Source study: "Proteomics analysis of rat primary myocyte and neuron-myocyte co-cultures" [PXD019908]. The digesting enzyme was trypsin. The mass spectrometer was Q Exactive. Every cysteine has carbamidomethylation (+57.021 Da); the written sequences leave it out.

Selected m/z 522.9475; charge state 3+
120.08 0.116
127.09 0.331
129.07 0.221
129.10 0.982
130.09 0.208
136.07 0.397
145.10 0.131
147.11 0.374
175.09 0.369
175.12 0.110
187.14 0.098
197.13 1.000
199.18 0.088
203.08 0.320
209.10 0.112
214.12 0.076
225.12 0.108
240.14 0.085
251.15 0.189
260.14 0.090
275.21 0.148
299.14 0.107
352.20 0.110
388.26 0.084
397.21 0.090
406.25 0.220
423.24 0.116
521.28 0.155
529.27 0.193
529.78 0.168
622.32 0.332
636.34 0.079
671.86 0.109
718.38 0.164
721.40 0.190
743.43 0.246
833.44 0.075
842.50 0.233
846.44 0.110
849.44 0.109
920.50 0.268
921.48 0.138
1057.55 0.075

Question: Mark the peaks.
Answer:
  129.10 y1-H2O
  130.09 y1-NH3
  147.11 y1
  197.13 a2
  209.10 internal HA
  225.12 b2
  251.15 internal LH
  260.14 internal MK
  275.21 y2
  352.20 y6-H2O++
  397.21 b4
  406.25 y3
  423.24 internal ATLH
  521.28 y4
  529.27 y9++
  622.32 y5
  636.34 y11++
  671.86 y12++
  718.38 b7
  721.40 y6
  846.44 b8
  849.44 y7
  920.50 y8
  1057.55 y9

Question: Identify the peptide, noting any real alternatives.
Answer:
#1 [Gln->pyro-Glu]-QIATLHAQVTDMKK	0.99

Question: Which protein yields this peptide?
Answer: Myosin-9 (Myh9, Q62812), residues 1359 to 1372.

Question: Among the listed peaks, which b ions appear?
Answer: b2, b4, b7 and b8.

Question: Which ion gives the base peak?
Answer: You are looking at a2 at m/z 197.13, which corresponds to the first 2 residues (QI), charge 1+, minus CO.

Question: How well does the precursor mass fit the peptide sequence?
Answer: We calculate m/z 522.9485, so the error is -1.8 ppm.